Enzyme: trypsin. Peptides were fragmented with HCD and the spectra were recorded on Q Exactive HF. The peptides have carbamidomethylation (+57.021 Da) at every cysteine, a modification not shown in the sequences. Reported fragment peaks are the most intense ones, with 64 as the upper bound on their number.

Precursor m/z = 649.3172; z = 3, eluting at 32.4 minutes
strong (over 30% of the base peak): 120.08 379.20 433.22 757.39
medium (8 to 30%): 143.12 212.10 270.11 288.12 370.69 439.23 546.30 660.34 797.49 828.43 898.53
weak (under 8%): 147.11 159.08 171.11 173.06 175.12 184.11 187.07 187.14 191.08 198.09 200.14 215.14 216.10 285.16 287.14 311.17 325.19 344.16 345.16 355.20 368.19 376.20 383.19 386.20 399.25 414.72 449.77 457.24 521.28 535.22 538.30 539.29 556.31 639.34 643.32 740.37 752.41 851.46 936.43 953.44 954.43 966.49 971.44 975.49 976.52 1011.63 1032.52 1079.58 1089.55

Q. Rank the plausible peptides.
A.
#1 GLNTAVGDEGGFAPNLGSNR 0.99

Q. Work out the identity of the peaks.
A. 175.12 is y1, 376.20 is y3, 433.22 is y4, 546.30 is y5, 660.34 is y6, 757.39 is y7, 379.20 is y7(2+), 828.43 is y8, 414.72 is y8(2+), 1032.52 is y10, 1089.55 is y11, 171.11 is b2, 285.16 is b3, 386.20 is b4, 457.24 is b5, 556.31 is b6, 971.44 is b11, 740.37 is y7-17, 370.69 is y7-17(2+), 368.19 is b4-18, 439.23 is b5-18, 538.30 is b6-18, 953.44 is b11-18, 143.12 is a2, 643.32 is prec-18(3+), 159.08 is int(EG-28), 173.06 is int(GD), 184.11 is int(PN-28), 187.07 is int(EG), 198.09 is int(NT-18), 212.10 is int(PN), 216.10 is int(NT), 287.14 is int(NTA), 325.19 is int(PNL), 120.08 is imm(F)

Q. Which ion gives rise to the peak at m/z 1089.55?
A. Assignment for m/z 1089.55: y11, i.e. the last 11 residues (GGFAPNLGSNR), charge 1+.

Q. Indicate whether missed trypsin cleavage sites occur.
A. Missed cleavages: none.

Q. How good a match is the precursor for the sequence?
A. We calculate m/z 649.3169, so the error is +0.4 ppm.

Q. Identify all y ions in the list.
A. y1, y3, y4, y5, y6, y7, y8, y10 and y11.